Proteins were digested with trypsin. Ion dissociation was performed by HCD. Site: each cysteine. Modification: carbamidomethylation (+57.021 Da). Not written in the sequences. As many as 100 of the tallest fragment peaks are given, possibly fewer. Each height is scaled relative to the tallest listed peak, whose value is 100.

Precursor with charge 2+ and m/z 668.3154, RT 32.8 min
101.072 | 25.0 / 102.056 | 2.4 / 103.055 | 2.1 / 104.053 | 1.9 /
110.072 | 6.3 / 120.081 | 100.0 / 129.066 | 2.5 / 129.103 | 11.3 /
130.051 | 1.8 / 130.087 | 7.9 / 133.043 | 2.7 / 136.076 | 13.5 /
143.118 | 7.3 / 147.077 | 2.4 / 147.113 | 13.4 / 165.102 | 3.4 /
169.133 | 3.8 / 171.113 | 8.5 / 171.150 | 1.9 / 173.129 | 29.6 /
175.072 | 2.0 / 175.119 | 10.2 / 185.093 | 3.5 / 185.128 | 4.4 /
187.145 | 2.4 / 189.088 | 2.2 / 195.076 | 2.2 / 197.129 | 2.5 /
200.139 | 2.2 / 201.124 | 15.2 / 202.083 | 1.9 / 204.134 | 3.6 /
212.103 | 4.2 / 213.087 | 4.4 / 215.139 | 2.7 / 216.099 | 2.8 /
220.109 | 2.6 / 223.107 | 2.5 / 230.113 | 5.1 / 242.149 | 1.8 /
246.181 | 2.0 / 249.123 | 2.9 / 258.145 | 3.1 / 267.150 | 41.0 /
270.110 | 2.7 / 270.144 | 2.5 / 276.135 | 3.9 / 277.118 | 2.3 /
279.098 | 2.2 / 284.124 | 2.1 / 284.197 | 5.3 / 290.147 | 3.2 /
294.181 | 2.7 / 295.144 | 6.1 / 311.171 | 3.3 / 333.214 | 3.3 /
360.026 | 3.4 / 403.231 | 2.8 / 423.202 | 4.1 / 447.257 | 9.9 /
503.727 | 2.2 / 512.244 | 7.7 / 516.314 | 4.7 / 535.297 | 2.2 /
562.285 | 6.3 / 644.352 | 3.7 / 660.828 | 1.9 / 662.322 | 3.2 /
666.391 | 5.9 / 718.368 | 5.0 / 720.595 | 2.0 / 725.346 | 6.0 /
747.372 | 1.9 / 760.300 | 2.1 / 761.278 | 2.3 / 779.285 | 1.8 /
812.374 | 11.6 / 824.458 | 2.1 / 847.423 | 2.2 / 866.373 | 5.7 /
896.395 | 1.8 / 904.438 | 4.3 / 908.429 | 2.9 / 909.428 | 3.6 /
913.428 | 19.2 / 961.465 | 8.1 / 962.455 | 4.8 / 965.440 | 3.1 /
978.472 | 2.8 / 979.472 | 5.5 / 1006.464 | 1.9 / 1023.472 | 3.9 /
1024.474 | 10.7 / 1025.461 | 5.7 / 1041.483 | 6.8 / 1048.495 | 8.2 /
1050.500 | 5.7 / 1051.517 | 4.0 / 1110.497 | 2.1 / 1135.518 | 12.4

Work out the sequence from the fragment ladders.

Since the precursor at m/z 668.3154 has charge 2+, its neutral mass is 1334.616 Da.

Series: y; read from: C-terminus; start: water plus a proton (19.018):
y1 147.113: +128.095 = K
y2 246.181: +99.068 = V
y3 333.214: +87.033 = S
y4 447.257: +114.043 = N
y5 562.285: +115.028 = D
y6 725.346: +163.061 = Y
y7 812.374: +87.028 = S
y8 913.428: +101.054 = T
y9 1041.483: +128.055 = Q
Between the last y ion and the whole peptide (MH+): 294.14 = maybe F + F

Series: b; read from: N-terminus; start: a proton (1.007):
b2 295.144: +294.137 = maybe F + F
b3 423.202: +128.058 = Q

What the steps support is [gap 294.137]QTSYDNSVK; they leave the rest open.

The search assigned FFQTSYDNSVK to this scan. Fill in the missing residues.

The gap of 294.137 is FF, calculated 294.137.
The peptide's calculated mass is 1334.614 Da.

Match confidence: 0.99
Assigned peaks:
Imm-F: 120.081
a2: 267.150
Imm-Q: 101.072
y8: 913.428
Imm-Y: 136.076
y1: 147.113
y7: 812.374
y1-H2O: 129.103
y4: 447.257
y1-NH3: 130.087
y9-H2O^2+: 512.244
y9: 1041.483
y5: 562.285
b2: 295.144
y6: 725.346
int(QT): 230.113
int(QT-H2O): 212.103
b3: 423.202
y9-H2O: 1023.472
int(FQ): 276.135
y3: 333.214
int(TS): 189.088
int(YD): 279.098
y2: 246.181
int(NS): 202.083
y8-NH3: 896.395